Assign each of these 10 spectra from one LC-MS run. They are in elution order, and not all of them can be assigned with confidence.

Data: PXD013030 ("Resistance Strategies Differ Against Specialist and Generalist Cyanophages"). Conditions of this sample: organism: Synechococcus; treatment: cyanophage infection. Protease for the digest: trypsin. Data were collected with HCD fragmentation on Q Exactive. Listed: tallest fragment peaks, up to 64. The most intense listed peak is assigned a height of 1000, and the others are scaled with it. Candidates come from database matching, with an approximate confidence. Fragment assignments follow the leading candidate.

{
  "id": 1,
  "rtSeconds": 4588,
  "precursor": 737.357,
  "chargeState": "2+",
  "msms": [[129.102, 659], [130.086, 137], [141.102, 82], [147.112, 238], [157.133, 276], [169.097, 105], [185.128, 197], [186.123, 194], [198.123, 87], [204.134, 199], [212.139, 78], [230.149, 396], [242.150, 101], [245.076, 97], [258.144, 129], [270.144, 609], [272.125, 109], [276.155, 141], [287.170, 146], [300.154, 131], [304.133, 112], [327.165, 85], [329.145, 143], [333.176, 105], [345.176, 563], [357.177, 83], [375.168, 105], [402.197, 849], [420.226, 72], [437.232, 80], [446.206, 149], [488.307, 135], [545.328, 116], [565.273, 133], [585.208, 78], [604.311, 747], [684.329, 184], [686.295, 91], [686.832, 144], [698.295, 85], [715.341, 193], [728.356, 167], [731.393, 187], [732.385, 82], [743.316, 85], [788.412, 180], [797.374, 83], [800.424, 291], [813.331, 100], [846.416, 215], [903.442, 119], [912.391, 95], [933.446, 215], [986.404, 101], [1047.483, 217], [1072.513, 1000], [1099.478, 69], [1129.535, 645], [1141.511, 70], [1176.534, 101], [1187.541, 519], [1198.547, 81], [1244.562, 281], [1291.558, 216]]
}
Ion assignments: {"y1 +K": 147.112, "y2 +E": 276.155, "y4 +LV": 488.307, "y6 +AD[Carbamidomethyl]": 731.393, "y7 +G": 788.412, "y8 +D": 903.442, "y10 +PE": 1129.535, "y10²⁺": 565.273, "y11 +D": 1244.562, "y12²⁺ +K": 686.832, "b2 +TK": 230.149, "b3 +D": 345.176, "b6 +PED": 686.295, "b7 +G": 743.316, "b9 +AD[Carbamidomethyl]": 986.404, "b10 +L": 1099.478, "b11 +V": 1198.547, "y1-H2O": 129.102, "y1-NH3": 130.086, "y2-H2O": 258.144, "b2-H2O": 212.139, "b3-H2O": 327.165, "prec-H2O²⁺": 728.356, "int. AD[Carbamidomethyl]L": 357.177}
Proposed sequence: TKDPEDGAD[Carbamidomethyl]LVEK [65%]
Precursor neutral mass: 1472.699 Da

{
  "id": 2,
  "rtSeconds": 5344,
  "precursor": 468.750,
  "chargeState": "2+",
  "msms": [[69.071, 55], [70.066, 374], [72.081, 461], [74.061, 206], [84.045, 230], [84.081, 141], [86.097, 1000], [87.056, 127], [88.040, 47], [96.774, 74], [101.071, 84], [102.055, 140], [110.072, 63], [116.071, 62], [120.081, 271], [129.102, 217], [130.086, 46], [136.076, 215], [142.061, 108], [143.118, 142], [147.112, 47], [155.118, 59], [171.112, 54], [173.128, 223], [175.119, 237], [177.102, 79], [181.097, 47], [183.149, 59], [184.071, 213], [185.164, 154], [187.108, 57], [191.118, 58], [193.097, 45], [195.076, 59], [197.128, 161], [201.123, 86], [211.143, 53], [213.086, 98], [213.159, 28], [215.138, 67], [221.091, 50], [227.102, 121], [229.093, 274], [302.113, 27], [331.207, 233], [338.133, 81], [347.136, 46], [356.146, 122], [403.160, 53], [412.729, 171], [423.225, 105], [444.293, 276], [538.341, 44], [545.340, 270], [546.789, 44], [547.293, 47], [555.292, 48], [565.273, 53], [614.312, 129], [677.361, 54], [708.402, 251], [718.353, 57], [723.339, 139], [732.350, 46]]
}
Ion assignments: {"y1 +R": 175.119, "y3 +GV": 331.207, "y4 +L": 444.293, "y5 +T": 545.340, "y6 +Y": 708.402, "b2 +[Carbamidomethyl]-GN": 229.093, "a1": 87.056, "immonium V": 72.081, "immonium T": 74.061, "immonium L/I": 86.097, "immonium Y": 136.076}
Proposed sequence: [Carbamidomethyl]-GNYTLGVR [70%]
Precursor neutral mass: 935.485 Da

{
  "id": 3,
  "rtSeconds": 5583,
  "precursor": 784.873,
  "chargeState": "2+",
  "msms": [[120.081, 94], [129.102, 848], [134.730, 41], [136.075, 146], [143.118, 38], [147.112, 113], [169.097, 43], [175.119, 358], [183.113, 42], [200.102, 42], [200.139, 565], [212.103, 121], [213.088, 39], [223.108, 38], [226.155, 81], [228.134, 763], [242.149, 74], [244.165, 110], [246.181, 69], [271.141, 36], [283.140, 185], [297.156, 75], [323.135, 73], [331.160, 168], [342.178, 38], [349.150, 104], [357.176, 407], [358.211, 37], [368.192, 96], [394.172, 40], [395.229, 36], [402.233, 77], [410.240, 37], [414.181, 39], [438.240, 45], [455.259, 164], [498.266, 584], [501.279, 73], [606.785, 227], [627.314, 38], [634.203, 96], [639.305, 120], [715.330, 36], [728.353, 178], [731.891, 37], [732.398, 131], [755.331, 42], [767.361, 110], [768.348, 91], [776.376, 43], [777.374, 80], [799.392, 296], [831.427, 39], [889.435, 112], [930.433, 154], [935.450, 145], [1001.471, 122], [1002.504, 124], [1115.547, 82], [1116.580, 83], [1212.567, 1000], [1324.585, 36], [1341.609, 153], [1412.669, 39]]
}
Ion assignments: {"y1 +R": 175.119, "y4 +PPE": 498.266, "y5 +E": 627.314, "y6 +T": 728.353, "y7 +A": 799.392, "y8 +M": 930.433, "y9 +A": 1001.471, "y11 +PN": 1212.567, "y11²⁺": 606.785, "y12 +E": 1341.609, "b2 +[Carbamidomethyl]-VA": 228.134, "b3 +E": 357.176, "b6 +PNA": 639.305, "y12-NH3": 1324.585, "a1": 129.102, "a2": 200.139, "int. PN": 212.103, "int. PNA": 283.140, "int. PNAM": 414.181}
Proposed sequence: [Carbamidomethyl]-VAEPNAMATEPPER [70%]
Precursor neutral mass: 1567.731 Da

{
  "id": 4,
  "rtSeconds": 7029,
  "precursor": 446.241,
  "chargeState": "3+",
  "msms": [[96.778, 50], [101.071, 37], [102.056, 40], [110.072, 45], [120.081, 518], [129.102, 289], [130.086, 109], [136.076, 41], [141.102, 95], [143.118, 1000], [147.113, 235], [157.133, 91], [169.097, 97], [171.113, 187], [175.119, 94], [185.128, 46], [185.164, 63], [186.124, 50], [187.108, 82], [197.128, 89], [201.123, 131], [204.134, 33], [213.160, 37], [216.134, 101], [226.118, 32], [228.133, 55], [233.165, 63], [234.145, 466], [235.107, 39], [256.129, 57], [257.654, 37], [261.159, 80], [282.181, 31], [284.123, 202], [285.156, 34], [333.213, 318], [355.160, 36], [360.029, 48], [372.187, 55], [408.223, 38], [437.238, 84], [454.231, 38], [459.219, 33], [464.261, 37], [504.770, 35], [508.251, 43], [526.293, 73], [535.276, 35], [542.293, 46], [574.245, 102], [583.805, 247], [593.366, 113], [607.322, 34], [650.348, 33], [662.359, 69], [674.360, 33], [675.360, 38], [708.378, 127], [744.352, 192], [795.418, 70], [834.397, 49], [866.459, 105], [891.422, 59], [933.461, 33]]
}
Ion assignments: {"y1 +K": 147.113, "y2 +S": 234.145, "y3 +V": 333.213, "y5 +FL": 593.366, "y7 +SD": 795.418, "y8 +A": 866.459, "y9²⁺ +K[Carbamidomethyl]": 526.293, "y10²⁺ +D": 583.805, "b2 +GI": 171.113, "b5 +DK[Carbamidomethyl]A": 542.293, "b7 +SD": 744.352, "b8 +F": 891.422, "y1-H2O": 129.102, "y1-NH3": 130.086, "y2-H2O": 216.134, "b4-NH3": 454.231, "a2": 143.118, "int. VS-H2O": 169.097, "int. LV-CO": 185.164, "int. VS": 187.108, "int. LV": 213.160, "int. FL-CO": 233.165, "int. FL": 261.159, "int. DK[Carbamidomethyl]A": 372.187, "int. DK[Carbamidomethyl]AS": 459.219, "immonium F": 120.081}
Proposed sequence: GIDK[Carbamidomethyl]ASDFLVSK [70%]
Precursor neutral mass: 1335.701 Da

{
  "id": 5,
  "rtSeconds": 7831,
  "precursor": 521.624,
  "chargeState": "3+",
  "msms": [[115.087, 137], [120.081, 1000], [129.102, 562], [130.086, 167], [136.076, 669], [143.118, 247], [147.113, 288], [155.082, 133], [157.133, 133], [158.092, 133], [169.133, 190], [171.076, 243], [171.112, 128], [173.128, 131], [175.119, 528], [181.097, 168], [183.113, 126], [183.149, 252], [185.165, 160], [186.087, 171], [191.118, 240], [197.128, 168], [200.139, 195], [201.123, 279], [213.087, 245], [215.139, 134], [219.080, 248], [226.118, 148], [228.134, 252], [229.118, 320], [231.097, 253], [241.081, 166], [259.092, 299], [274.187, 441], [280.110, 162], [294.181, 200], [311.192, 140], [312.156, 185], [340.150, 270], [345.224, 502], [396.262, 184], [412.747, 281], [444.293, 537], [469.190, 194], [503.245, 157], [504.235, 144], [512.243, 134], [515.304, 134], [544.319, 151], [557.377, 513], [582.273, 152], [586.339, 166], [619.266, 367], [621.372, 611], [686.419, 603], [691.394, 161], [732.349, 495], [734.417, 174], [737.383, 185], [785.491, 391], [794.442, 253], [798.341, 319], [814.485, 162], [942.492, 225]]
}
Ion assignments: {"y1 +R": 175.119, "y2 +V": 274.187, "y4 +DD": 504.235, "y5 +D": 619.266, "y6 +I": 732.349, "y8 +PL": 942.492, "b4": 396.262, "b6 +PQ": 621.372, "b6²⁺": 311.192, "y1-NH3": 158.092, "b8-NH3": 814.485}
Proposed sequence: KGPLPQPLIDDDVR [99%]
Modifications: none
Precursor neutral mass: 1561.850 Da
Order not fixed by the main ion series: K1-L4, P5-Q6, P7-L8

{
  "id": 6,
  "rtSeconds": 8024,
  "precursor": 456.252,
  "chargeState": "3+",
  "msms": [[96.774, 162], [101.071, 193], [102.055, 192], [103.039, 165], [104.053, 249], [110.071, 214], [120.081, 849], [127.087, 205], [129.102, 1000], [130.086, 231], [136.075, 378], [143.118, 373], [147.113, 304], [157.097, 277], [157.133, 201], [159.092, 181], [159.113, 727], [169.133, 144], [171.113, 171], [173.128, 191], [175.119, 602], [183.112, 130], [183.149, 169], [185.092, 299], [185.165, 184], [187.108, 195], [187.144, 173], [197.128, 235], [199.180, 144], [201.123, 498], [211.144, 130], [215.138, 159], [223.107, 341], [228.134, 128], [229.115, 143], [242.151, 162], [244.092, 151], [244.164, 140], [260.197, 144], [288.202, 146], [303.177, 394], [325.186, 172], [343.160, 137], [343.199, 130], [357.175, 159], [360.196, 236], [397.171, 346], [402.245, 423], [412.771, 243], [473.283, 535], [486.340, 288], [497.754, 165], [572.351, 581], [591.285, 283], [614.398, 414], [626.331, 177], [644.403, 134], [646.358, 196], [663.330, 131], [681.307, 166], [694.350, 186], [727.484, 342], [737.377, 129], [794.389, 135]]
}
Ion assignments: {"y1 +R": 175.119, "y3 +QG": 360.196, "y4 +L": 473.283, "y5 +V": 572.351, "b6": 681.307, "b7 +L": 794.389, "a1": 101.071, "immonium H": 110.071, "immonium W": 159.092}
Proposed sequence: QAHSAWLVLQGR picked at isotope +1 [60%]
Precursor neutral mass: 1365.734 Da (M+1 peak)

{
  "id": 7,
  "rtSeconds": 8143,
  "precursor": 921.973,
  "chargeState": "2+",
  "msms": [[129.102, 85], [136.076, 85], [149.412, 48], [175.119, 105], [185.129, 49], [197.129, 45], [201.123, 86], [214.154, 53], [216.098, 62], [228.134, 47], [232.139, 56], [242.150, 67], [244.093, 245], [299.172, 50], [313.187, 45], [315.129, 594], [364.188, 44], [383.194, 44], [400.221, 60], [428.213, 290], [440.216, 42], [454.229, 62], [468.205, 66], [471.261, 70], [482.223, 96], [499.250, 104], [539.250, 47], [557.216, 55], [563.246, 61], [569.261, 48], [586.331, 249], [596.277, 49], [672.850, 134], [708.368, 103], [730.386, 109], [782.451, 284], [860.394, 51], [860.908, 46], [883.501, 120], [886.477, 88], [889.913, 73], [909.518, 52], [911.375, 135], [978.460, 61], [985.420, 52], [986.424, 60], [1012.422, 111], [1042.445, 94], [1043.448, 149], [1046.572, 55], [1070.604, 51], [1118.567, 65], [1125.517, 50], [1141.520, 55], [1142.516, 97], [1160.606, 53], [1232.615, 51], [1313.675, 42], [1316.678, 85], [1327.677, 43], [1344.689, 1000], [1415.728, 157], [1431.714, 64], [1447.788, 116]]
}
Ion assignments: {"y1 +R": 175.119, "y2 +G": 232.139, "y6": 586.331, "y8 +PV": 782.451, "y9 +T": 883.501, "y10 +Y": 1046.572, "y11 +N": 1160.606, "y13 +PS": 1344.689, "y13²⁺": 672.850, "y14 +A": 1415.728, "y14²⁺": 708.368, "b2 +[Carbamidomethyl]-GE": 244.093, "b3 +A": 315.129, "b4 +L": 428.213, "b5 +A": 499.250, "b11-NH3": 1141.520, "a2": 216.098, "a4": 400.221, "int. AL": 185.129, "int. PV": 197.129, "int. AVG": 228.134, "int. PSNYT": 563.246, "immonium Y": 136.076}
Proposed sequence: [Carbamidomethyl]-GEALAPSNYTPVPSAVGR [60%]; alternatively GE[Carbamidomethyl]ALAPSNYTPVPSAVGR [10%]
Precursor neutral mass: 1841.931 Da

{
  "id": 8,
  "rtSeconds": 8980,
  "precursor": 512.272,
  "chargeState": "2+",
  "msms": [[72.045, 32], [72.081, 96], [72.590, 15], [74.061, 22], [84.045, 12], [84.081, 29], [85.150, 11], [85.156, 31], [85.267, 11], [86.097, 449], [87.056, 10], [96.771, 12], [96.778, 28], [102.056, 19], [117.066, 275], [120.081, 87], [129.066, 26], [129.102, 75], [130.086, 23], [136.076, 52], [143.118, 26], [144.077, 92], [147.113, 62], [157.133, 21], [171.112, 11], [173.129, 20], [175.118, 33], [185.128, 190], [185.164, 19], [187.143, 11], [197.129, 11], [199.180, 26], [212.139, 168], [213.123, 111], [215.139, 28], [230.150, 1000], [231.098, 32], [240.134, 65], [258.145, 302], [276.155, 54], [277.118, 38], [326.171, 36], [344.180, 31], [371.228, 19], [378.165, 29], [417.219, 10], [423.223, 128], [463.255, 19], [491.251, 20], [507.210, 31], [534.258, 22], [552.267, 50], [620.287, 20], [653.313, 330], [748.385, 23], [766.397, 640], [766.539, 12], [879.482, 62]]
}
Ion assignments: {"y1 +K": 147.113, "y2 +E": 276.155, "y3 +F": 423.223, "y4 +E": 552.267, "y5 +T": 653.313, "y6 +I": 766.397, "y7 +L": 879.482, "b2 +[Carbamidomethyl]-SL": 258.145, "b3 +I": 371.228, "b6 +TEF": 748.385, "y1-H2O": 129.102, "y1-NH3": 130.086, "y4-H2O": 534.258, "b2-H2O": 240.134, "a1": 117.066, "a2": 230.150, "int. IT-CO": 187.143, "int. IT-H2O": 197.129, "int. IT": 215.139, "int. TE": 231.098, "int. EF": 277.118, "int. ITE-H2O": 326.171, "int. ITE": 344.180, "int. TEF": 378.165, "int. ITEF": 491.251, "int. TEFE": 507.210, "immonium T": 74.061, "immonium E-H2O": 84.045, "immonium K-NH3": 84.081, "immonium L/I": 86.097, "immonium E": 102.056, "immonium F": 120.081}
Proposed sequence: [Carbamidomethyl]-SLITEFEK [85%]
Modifications: carbamidomethylation on the N-terminus
Precursor neutral mass: 1022.529 Da
Order not fixed by the main ion series: none

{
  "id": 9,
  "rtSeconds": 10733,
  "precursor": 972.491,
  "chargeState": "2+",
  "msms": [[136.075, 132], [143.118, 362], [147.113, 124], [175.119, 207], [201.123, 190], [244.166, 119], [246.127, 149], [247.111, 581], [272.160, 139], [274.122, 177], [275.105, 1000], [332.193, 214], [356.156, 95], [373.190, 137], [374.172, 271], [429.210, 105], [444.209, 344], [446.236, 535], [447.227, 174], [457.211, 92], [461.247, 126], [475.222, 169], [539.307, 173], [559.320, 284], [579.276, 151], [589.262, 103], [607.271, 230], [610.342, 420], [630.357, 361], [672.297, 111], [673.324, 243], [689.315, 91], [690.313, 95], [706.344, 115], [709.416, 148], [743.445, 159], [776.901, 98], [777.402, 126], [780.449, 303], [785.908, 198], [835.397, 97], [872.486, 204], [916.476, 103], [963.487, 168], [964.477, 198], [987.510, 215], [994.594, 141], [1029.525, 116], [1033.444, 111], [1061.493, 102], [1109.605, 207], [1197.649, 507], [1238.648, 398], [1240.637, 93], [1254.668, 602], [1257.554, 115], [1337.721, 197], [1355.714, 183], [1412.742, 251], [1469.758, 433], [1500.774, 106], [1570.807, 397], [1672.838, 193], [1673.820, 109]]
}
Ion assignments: {"y1 +R": 175.119, "y4 +HNL": 539.307, "y5 +A": 610.342, "y6 +V": 709.416, "y7 +A": 780.449, "y9 +TI": 994.594, "y10 +D": 1109.605, "y11 +E": 1238.648, "y12 +V": 1337.721, "y13 +Y": 1500.774, "y15 +GD": 1672.838, "b2 +[Carbamidomethyl]-LT": 272.160, "b4 +GD": 444.209, "b5 +Y": 607.271, "b6 +V": 706.344, "b7 +E": 835.397, "b5-H2O": 589.262, "b9-H2O": 1033.444, "a1": 143.118, "a2": 244.166, "a5": 579.276, "prec-H2O²⁺": 963.487, "immonium Y": 136.075}
Proposed sequence: [Carbamidomethyl]-LTGDYVEDTIAVAHNLR [60%]; alternatively LTGD[Carbamidomethyl]YVEDTIAVAHNLR [10%]
Precursor neutral mass: 1942.967 Da

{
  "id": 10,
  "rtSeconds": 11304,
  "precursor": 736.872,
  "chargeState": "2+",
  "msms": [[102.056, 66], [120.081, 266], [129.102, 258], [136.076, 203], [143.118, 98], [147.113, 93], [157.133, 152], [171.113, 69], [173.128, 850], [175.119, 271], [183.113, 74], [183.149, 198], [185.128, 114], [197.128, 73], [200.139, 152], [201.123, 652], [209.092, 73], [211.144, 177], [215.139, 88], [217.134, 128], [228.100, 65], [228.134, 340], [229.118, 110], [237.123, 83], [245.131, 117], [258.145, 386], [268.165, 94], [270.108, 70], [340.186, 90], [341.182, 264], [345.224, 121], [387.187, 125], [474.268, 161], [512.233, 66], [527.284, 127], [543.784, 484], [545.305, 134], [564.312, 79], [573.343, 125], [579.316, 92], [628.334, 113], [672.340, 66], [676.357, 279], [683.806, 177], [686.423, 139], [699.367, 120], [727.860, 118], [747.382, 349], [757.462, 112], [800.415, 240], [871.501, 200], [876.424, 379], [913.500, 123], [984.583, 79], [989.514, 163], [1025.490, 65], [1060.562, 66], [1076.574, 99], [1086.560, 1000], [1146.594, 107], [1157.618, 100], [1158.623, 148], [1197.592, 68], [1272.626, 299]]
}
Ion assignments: {"y1 +R": 175.119, "y3 +AV": 345.224, "y4 +E": 474.268, "y5 +A": 545.305, "y7 +AM": 747.382, "y8 +E": 876.424, "y9 +L": 989.514, "y10 +P": 1086.560, "y10²⁺": 543.784, "y12 +GT[Formyl]": 1272.626, "b2 +SL": 201.123, "b3 +G": 258.145, "b4 +T[Formyl]": 387.187, "y11-H2O": 1197.592, "b2-H2O": 183.113, "b6-H2O": 579.316, "a2": 173.128, "int. LG-CO": 143.118, "int. LG": 171.113, "int. PL-CO": 183.149, "int. PL": 211.144, "int. T[Formyl]PL": 340.186, "immonium E": 102.056}
Proposed sequence: SLGT[Formyl]PLEAMAEAVR [90%]
Modifications: formylation on T4
Precursor neutral mass: 1471.729 Da
Order not fixed by the main ion series: S1-L2, A8-M9, A12-V13